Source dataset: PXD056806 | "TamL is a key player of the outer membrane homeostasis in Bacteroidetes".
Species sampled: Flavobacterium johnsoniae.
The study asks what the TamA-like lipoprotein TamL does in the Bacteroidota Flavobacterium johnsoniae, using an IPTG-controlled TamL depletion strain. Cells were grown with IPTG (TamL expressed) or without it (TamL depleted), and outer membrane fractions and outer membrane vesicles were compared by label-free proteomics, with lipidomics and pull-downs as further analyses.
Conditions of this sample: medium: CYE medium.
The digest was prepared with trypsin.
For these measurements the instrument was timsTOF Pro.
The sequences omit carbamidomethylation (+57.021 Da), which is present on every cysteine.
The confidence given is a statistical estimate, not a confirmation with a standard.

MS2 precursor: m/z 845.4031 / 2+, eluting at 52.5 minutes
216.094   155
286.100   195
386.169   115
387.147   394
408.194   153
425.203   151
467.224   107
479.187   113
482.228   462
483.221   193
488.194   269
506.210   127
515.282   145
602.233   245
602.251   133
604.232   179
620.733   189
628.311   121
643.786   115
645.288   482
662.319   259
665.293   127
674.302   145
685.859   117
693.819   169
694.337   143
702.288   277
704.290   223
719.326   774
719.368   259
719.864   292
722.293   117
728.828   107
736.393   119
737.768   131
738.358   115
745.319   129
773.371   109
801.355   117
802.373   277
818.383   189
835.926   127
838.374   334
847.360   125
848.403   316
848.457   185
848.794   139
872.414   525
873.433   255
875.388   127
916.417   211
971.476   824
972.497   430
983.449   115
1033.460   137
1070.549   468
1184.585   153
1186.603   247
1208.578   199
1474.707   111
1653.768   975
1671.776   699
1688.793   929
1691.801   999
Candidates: {"SESTTNVVNIYGN[Deamidated]YK": "fair"}
Precursor neutral mass: 1688.792 Da
Peak assignments:
b3-H2O: 286.10
b4-H2O: 387.15
y3: 425.20
y4: 482.23
b5-H2O: 488.19
b5: 506.21
b6-H2O: 602.23
y5: 645.29
b7-NH3: 702.29
b7: 719.33
b8-NH3: 801.36
b8: 818.38
y7: 872.41
y8: 971.48
y9: 1070.55
y10: 1184.59
b11: 1208.58